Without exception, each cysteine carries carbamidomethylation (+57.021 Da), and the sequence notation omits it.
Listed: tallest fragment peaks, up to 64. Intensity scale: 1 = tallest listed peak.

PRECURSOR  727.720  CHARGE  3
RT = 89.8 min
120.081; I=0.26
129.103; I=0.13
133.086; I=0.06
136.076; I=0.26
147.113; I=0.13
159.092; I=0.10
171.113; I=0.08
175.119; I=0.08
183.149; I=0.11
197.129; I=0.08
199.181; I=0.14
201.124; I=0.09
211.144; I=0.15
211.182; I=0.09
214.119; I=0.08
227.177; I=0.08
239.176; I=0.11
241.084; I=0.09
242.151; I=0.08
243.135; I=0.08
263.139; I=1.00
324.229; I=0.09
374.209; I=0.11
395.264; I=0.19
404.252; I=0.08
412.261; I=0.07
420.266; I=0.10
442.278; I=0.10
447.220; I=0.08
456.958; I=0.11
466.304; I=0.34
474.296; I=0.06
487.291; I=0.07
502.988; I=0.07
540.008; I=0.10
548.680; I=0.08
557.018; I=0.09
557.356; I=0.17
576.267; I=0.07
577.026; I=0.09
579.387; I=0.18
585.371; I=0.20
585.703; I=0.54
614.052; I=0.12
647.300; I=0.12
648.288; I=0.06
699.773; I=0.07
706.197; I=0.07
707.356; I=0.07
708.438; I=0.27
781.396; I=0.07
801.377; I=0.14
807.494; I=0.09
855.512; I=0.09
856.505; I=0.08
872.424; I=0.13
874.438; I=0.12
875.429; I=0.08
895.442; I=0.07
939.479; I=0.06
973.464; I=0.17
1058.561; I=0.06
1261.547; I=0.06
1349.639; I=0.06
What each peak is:
  466.304 b5
  708.438 b7
  395.264 b4
  579.387 b6
  211.144 b2
  129.103 y1-H2O
  147.113 y1
  874.438 y8
  647.300 y6
  183.149 a2
  324.229 b3
  807.494 b8
  447.220 y4
  576.267 y5
  1261.547 y11
Rank 1: [Delta:H(2)C(2)]-IAIAALEVLEEENLAENADK 85%
PTMs: an acetaldehyde adduct on the N-terminus; Monoisotopic mass: 2180.1212 Da; Intensity explained: 26%; Bond coverage: 13 of 19; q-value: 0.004; Protein match: Ornithine aminotransferase, mitochondrial (Oat, P29758); Order taken from the database: I1-A2, N13-L14, N17-D19

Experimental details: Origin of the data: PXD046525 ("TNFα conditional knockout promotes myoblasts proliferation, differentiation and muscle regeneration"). Source species: Mus musculus. Recorded for this sample: material: primary myoblasts; genotype: floxed control (Tnf flox); time: 2 days differentiation; extract: cytoplasmic protein fraction. Enzyme: trypsin. Spectra were acquired by HCD fragmentation; the instrument was Orbitrap Exploris 480.